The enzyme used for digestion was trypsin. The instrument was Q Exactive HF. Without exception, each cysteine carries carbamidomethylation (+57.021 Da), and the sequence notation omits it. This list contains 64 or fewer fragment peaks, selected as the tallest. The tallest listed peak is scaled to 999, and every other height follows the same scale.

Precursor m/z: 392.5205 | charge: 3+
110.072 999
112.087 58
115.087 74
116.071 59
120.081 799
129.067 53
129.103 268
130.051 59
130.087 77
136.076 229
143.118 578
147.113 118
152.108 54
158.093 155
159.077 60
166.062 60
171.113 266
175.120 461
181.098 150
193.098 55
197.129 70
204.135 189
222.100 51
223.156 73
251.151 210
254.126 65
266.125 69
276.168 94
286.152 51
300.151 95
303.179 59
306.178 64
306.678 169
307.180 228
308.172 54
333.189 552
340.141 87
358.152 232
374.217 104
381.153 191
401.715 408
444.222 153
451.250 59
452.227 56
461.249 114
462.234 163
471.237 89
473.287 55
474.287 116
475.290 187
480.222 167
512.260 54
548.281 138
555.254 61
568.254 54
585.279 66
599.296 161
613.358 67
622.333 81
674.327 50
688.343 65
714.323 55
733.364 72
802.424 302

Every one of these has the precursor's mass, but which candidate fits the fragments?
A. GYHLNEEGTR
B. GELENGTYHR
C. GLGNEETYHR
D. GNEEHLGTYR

Answer: A (GYHLNEEGTR). b and y ion matches: 8 for A, 2 for B, 2 for C and 1 for D.

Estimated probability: 99%
What each peak is:
| m/z | ion |
|---|---|
| 175.120 | y1 |
| 276.168 | y2 |
| 333.189 | y3 |
| 462.234 | y4 |
| 358.152 | b3 |
| 471.237 | b4 |
| 585.279 | b5 |
| 714.323 | b6 |
| 158.093 | y1-NH3 |
| 444.222 | y4-H2O |
| 340.141 | b3-H2O |
| 568.254 | b5-NH3 |
| 193.098 | a2 |
| 110.072 | immonium H |
| 112.087 | immonium R-NH3 |
| 136.076 | immonium Y |